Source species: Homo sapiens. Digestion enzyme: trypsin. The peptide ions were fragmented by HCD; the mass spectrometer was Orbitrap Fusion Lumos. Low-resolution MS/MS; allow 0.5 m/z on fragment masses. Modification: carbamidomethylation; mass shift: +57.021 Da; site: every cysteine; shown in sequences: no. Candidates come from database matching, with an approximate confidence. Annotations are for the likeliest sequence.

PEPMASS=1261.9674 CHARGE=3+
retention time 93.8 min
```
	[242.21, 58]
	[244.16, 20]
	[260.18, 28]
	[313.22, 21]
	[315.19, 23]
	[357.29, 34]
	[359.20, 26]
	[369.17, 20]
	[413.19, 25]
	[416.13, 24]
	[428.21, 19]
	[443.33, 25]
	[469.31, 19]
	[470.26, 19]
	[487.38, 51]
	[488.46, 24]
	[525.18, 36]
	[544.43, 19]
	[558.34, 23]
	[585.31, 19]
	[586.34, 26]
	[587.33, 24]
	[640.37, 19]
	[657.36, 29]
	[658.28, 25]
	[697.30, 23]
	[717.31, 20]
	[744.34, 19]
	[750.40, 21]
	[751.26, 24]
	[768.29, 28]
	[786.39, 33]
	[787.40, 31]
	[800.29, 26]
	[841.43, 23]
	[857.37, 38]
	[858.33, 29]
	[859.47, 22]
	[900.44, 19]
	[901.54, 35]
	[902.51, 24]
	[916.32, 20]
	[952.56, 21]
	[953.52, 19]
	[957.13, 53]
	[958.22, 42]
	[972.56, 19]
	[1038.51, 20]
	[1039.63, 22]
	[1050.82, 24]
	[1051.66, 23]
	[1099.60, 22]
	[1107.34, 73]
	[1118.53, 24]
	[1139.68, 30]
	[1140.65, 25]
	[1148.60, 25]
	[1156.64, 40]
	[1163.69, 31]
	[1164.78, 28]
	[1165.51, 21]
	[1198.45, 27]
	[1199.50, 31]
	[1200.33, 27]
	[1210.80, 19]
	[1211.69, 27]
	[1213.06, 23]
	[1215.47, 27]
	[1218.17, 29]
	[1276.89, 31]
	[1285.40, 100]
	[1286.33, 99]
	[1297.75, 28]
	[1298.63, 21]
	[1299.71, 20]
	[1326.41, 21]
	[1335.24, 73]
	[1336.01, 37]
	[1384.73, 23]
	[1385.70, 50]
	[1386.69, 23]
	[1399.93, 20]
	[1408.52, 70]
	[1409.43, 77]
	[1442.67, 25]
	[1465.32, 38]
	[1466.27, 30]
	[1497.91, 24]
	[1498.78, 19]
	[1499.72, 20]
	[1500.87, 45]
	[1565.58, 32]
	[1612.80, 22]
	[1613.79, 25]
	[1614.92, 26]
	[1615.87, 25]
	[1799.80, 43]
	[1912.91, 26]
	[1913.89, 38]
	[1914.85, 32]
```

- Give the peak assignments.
  242.21 b3, 957.13 y18 2+, 487.38 y4, 857.37 b9, 901.54 y8, 786.39 b8, 1139.68 y10, 657.36 b7, 1297.75 y12, 260.18 y2, 586.34 y5, 1912.91 y18, 359.20 y3, 1140.65 y10 iso1, 1442.67 b15-NH3 or b29 2+, 1613.79 y15 iso1, 902.51 y8 iso1, 1497.91 y14, 1384.73 y13, 1099.60 b11-H2O, 1612.80 y15, 952.56 b10-H2O, 1298.63 y12 iso1, 313.22 b4, 244.16 y4 2+, 1499.72 b30 2+ or y29 2+, 1038.51 y9, 428.21 b5, 1498.78 y14 iso1, 1210.80 y11, 469.31 y4-H2O, 640.37 b7-NH3 or y6-NH3

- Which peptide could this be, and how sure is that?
  GLAADQTEALFVGDAILSVNGEDLSSATHDEAVQVLK
Confidence: 99%